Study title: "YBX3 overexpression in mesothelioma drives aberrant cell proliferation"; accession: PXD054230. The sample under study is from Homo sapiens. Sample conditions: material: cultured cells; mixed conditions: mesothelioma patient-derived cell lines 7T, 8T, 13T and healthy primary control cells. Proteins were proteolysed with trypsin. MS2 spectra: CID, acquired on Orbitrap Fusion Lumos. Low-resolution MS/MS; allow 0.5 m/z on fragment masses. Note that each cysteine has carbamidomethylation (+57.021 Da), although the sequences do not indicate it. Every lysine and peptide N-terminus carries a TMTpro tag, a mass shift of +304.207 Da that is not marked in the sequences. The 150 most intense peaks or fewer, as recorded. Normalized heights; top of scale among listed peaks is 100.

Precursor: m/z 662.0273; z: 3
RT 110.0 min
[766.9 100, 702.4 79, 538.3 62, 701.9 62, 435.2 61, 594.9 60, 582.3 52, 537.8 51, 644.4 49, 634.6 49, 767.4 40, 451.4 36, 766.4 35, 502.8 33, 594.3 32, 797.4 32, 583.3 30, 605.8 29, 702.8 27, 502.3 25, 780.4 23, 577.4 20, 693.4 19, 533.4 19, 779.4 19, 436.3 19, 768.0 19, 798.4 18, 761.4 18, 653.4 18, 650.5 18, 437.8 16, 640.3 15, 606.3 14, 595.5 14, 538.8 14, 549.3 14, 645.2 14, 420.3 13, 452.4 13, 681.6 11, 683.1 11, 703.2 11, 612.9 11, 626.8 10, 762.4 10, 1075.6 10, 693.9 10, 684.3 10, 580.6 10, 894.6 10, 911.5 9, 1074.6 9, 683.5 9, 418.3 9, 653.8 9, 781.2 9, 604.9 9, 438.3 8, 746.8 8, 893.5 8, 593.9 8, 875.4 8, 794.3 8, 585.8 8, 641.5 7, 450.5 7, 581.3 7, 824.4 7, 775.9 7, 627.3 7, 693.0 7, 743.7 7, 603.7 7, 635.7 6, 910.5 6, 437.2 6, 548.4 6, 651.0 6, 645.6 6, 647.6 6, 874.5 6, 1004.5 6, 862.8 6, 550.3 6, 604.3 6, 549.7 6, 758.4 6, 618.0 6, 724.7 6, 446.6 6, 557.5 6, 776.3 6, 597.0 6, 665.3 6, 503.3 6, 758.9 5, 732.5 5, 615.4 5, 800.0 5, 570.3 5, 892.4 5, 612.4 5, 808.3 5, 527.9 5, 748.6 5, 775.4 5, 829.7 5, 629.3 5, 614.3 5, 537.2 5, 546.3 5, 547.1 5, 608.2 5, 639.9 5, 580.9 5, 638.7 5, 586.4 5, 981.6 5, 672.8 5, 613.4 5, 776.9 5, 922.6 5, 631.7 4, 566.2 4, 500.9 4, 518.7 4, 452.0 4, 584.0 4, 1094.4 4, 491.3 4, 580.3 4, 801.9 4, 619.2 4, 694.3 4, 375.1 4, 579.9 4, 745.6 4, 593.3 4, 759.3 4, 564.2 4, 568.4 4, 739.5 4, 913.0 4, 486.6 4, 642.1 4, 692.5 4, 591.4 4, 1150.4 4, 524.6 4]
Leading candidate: VEDIIEAINTFPYR
Match confidence: 0.90
Could also be: nothing close
Modified residues: only the fixed ones | Precursor mass error: -1.9 ppm | Share of listed intensity explained: 26% | Bonds covered: 9 of 13 | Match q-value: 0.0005 | Protein's organism: Homo sapiens | Order taken from the database: V1-E2, D3-I4, P12-R14
Marked peaks: y3 at 435.2, y3 iso1 at 436.3, b2 at 533.4, b7^2+ at 538.3, y4 at 582.3, b8^2+ at 594.3, y5 at 683.5, b10^2+ at 701.9, b4 at 761.4, b4 iso1 at 762.4, b11-H2O^2+ at 766.4, y6-H2O at 779.4, y6-NH3 at 780.4, y6-NH3 iso1 at 781.2, y6 at 797.4, y6 iso1 at 798.4, b5 at 874.5, y7 at 910.5, y8 at 981.6, b7 at 1074.6